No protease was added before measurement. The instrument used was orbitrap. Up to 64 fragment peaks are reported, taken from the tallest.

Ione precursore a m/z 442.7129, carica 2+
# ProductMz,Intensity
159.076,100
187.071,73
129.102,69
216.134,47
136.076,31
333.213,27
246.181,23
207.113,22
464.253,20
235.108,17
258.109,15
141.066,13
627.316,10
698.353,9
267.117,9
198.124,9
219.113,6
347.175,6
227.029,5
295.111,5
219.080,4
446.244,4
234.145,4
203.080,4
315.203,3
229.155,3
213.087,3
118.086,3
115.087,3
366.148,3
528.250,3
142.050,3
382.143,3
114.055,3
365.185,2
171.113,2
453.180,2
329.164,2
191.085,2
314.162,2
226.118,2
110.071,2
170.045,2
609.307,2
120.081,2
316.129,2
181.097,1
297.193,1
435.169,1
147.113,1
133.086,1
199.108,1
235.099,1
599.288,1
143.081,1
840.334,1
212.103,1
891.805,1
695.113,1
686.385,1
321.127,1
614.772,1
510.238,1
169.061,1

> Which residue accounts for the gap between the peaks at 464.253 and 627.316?
The residue matching the gap of 163.063 is tyrosine (Y), residue mass 163.063.

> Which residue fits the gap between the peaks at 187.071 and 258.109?
The gap equals 71.038 and corresponds to alanine (A), which has a residue mass of 71.037.

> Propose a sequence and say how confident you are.
DAAYMSKV
Est. probability: 99%

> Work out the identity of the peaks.
mz,ion
115.087,internal AA-CO
118.086,y1
136.076,immonium Y
143.081,internal AA
159.076,a2
169.061,b2-H2O
187.071,b2
191.085,internal MS-CO
198.124,internal SK-H2O
207.113,internal AY-CO
216.134,internal SK
219.080,internal MS
229.155,y2-NH3
235.108,internal AY
246.181,y2
258.109,b3
267.117,internal YM-CO
295.111,internal YM
314.162,y5++
315.203,y3-H2O
329.164,internal MSK-H2O
333.213,y3
347.175,internal MSK
366.148,internal AYM
382.143,internal YMS
446.244,y4-H2O
453.180,internal AYMS
464.253,y4
510.238,internal YMSK
609.307,y5-H2O
627.316,y5
698.353,y6

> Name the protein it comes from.
Keratin, type II cytoskeletal 7 (KRT7, P08729), residues 202 to 209.

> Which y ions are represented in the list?
y1, y2, y3, y4, y5 and y6.

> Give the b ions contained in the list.
b2 and b3.